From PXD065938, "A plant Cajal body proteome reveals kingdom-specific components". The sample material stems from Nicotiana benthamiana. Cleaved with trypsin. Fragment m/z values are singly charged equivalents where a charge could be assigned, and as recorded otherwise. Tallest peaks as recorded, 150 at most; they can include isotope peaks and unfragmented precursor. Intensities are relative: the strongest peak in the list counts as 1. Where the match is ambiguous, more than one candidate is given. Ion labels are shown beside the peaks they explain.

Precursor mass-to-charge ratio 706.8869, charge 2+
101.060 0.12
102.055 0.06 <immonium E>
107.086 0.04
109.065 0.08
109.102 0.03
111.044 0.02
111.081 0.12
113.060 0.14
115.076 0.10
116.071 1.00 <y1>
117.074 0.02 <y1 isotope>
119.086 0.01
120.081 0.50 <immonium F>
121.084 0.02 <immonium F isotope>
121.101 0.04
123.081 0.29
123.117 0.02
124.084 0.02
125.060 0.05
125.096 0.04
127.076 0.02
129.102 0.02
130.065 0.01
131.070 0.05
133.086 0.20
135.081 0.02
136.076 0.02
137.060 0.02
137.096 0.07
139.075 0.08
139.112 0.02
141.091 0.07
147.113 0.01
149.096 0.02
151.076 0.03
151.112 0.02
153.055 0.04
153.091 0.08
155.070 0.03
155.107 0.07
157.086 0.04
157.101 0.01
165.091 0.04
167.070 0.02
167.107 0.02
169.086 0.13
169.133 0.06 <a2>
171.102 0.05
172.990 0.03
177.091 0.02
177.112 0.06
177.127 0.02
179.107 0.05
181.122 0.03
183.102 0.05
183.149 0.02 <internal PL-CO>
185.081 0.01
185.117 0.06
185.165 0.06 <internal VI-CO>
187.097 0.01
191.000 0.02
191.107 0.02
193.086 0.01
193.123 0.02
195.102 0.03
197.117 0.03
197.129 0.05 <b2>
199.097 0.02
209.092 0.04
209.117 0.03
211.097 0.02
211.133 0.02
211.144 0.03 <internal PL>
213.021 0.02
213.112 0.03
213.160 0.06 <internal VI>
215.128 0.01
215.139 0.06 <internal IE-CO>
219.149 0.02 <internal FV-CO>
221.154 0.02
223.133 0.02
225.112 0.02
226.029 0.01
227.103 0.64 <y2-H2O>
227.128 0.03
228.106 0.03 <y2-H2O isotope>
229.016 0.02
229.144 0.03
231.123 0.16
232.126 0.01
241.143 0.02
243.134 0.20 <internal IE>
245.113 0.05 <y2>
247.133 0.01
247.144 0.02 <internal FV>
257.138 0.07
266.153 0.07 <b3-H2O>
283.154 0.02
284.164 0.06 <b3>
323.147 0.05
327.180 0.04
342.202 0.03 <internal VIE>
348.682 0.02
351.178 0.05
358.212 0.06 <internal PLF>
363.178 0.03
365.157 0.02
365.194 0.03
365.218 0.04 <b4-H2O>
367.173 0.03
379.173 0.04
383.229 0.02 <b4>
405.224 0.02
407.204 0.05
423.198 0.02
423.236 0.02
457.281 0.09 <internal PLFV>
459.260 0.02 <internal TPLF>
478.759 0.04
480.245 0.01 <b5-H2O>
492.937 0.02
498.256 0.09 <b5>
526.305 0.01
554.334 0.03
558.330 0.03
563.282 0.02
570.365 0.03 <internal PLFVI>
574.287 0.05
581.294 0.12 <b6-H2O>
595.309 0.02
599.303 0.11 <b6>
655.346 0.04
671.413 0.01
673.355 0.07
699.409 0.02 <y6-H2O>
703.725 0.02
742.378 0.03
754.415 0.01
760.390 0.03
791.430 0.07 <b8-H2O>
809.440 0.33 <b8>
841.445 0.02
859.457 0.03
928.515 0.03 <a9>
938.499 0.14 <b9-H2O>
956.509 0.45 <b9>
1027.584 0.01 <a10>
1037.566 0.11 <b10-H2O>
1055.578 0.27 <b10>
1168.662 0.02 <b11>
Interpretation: PVSVDTPLFVIEP (very strong, 99%)
PTMs: none; Monoisotopic mass: 1411.7599 Da; Mass error: -0.4 ppm; Explained intensity: 54%; Neutral mass: 1411.759 Da